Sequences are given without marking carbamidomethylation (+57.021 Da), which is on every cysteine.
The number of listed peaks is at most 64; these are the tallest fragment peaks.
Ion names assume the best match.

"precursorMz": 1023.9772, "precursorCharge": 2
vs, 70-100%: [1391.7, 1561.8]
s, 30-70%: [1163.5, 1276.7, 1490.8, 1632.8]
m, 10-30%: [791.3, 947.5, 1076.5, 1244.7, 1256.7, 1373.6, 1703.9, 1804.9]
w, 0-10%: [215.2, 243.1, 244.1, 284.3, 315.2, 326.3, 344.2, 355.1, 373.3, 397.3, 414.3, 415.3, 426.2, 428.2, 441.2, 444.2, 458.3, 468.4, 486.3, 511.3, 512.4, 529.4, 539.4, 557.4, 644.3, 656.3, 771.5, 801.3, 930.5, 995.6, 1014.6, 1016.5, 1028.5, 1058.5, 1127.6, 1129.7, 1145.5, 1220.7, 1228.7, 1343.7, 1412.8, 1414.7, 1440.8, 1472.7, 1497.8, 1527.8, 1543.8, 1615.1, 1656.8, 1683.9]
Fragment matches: {"791.3": "y8", "947.5": "y9", "1076.5": "y10", "1163.5": "y11", "1276.7": "y12", "1391.7": "y13", "1490.8": "y14", "1561.8": "y15", "1632.8": "y16", "1703.9": "y17", "1804.9": "y18", "243.1": "b2", "344.2": "b3", "415.3": "b4", "486.3": "b5", "557.4": "b6", "656.3": "b7", "771.5": "b8", "1256.7": "b12", "1440.8": "b14", "1497.8": "b15", "1683.9": "b17", "930.5": "y9-17", "1058.5": "y10-18", "1145.5": "y11-18", "1373.6": "y13-18", "1472.7": "y14-18", "1543.8": "y15-18", "326.3": "b3-18", "397.3": "b4-18", "468.4": "b5-18", "539.4": "b6-18", "215.2": "a2", "458.3": "a5", "529.4": "a6", "1228.7": "a12", "1412.8": "a14"}
Suggested sequence: IETAAAVDLSERPSGGETDE [0.99]
Mods: none | Theoretical neutral mass: 2045.9389 Da | Share of listed intensity explained: 82% | Backbone bonds with an ion: 14 of 19 | Neutral mass: 2045.940 Da | Residues whose order the peaks leave open: I1-E2, P13-S14, G16-E17, T18-E20

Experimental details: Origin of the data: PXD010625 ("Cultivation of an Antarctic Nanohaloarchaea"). The study cultivates the Antarctic nanohaloarchaeon Candidatus Nanohaloarchaeum antarcticus and shows it depends on the haloarchaeal host Halorubrum lacusprofundi. Proteomics of an enrichment co-culture rich in the nanohaloarchaeon assessed its metabolic pathways and the very large SPEARE protein. Protein from one culture was separated by gel electrophoresis into molecular-weight slices, and each slice was analysed. Enzyme: trypsin. MS/MS acquired on Orbitrap Fusion Lumos. Fragments were measured at unit resolution, so match them within 0.5 m/z.